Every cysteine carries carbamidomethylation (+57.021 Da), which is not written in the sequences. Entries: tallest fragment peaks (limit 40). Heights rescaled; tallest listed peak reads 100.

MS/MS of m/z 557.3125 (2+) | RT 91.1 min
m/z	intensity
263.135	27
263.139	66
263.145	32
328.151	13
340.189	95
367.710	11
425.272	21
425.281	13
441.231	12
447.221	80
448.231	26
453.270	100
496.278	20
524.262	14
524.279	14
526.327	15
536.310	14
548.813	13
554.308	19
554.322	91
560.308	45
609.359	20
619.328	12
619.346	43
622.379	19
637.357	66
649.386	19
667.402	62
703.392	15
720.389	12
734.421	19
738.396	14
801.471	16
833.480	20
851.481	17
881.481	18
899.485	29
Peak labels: 263.139 y2 | 328.151 internal-TPE | 340.189 internal-PEL | 441.231 b4 | 447.221 y4 | 453.270 internal-PELI | 536.310 b5-18 | 554.322 b5 | 560.308 y5 | 637.357 internal-PELIPS | 649.386 b6-18 | 667.402 b6 | 833.480 b8-18 | 851.481 b8 | 881.481 y8-18 | 899.485 y8
Leading candidate: ITPELIPSPF
Estimated confidence: almost certain, 99%
Elemental formula: C54H84N10O15; Monoisotopic mass: 1112.6118 Da; Explained intensity: 65%; From protein: Tail fiber protein (A0A6M4B7C7); Protein positions: 25-34; Observed mass: 1112.610 Da; Cleavage: one end was not made by the enzyme; Order not fixed by the main ion series: I1-T2, P3-E4, P7-S8, P9-F10

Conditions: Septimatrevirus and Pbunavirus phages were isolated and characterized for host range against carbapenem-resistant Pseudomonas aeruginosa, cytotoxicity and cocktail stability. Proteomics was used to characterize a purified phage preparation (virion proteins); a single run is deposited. Cleaved with trypsin. The mass spectrometer was timsTOF HT.